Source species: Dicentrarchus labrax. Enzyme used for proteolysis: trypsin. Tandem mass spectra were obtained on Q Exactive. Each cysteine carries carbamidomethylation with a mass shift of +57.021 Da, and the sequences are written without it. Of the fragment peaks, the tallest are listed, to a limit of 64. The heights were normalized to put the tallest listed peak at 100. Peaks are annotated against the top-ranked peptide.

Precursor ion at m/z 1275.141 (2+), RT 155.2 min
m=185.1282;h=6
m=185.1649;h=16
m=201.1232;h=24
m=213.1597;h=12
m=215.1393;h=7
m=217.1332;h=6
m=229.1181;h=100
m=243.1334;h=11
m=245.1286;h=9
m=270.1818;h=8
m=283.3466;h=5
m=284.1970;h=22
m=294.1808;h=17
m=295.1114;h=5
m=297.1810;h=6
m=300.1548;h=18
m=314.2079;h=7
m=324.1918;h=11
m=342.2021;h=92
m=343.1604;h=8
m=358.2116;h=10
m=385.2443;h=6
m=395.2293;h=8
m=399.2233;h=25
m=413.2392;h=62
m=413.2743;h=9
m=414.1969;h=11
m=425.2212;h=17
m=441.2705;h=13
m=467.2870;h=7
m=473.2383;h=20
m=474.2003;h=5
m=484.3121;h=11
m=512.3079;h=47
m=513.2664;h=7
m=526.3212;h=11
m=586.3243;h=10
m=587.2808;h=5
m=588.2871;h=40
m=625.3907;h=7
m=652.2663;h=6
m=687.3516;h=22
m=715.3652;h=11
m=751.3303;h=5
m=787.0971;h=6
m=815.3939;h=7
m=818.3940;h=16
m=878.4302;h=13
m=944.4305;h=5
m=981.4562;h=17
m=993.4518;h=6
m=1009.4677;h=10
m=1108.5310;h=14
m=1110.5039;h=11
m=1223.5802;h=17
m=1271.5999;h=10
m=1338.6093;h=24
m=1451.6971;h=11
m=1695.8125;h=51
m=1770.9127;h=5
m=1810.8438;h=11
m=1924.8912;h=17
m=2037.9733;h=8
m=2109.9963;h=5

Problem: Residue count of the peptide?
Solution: 21 amino acid residues.

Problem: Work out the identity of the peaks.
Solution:
- 294.1808: y2 +FK
- 425.2212: y3 +M
- 588.2871: y4 +Y
- 687.3516: y5 +V
- 818.3940: y6 +M
- 981.4562: y7 +Y
- 1110.5039: y8 +E
- 1223.5802: y9 +L
- 1338.6093: y10 +D
- 1451.6971: y11 +I
- 1695.8125: y13 +PF
- 1810.8438: y14 +D
- 1924.8912: y15 +N
- 2037.9733: y16 +I
- 229.1181: b2 +VE
- 342.2021: b3 +I
- 441.2705: b4 +V
- 512.3079: b5 +A
- 625.3907: b6 +I
- 324.1918: b3-H2O
- 201.1232: a2
- 314.2079: a3
- 413.2743: a4
- 484.3121: a5
- 185.1282: AI internal
- 185.1649: IV-CO internal
- 213.1597: IV internal
- 215.1393: EI-CO internal
- 217.1332: PF-CO internal
- 243.1334: EI internal
- 245.1286: PF internal
- 284.1970: IVA internal
- 295.1114: YM internal
- 343.1604: IND internal
- 358.2116: PFI internal
- 413.2392: EIVA internal
- 414.1969: AIND internal
- 473.2383: DPFI internal
- 474.2003: NDPF internal
- 586.3243: PFIDL internal
- 715.3652: PFIDLE internal

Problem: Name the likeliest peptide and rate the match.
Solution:
  VEIVAINDPFIDLEYMVYMFK | confident